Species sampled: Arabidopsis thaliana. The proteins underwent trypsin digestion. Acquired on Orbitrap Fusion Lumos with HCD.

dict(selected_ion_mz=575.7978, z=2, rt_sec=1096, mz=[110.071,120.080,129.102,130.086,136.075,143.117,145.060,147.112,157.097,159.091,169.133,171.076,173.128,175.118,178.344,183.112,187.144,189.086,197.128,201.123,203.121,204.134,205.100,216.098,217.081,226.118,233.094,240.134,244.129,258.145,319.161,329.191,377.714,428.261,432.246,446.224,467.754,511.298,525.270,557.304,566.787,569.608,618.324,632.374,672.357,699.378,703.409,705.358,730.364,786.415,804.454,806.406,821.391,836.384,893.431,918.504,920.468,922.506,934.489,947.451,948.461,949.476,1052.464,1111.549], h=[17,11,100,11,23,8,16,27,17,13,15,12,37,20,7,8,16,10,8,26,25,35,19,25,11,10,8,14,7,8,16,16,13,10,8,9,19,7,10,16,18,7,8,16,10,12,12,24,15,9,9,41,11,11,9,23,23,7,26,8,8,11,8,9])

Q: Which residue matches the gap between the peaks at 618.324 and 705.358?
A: Delta = 87.034; match: serine (S) (residue mass 87.032).

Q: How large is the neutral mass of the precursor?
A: 1149.581 Da [(m/z − 1.00728) × 2].

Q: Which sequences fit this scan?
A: TDKTSWLDGK (confidence 0.90)

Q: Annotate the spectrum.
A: 147.112 y1, 204.134 y2, 319.161 y3, 432.246 y4, 618.324 y5, 705.358 y6, 806.406 y7, 934.489 y8, 467.754 y8²⁺, 525.270 y9²⁺, 217.081 b2, 446.224 b4, 947.451 b8, 129.102 y1-H2O, 130.086 y1-NH3, 189.086 a2, 566.787 parent-H2O²⁺, 159.091 W immonium, 948.461 b8+i

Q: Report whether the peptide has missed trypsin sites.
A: 1, after K3.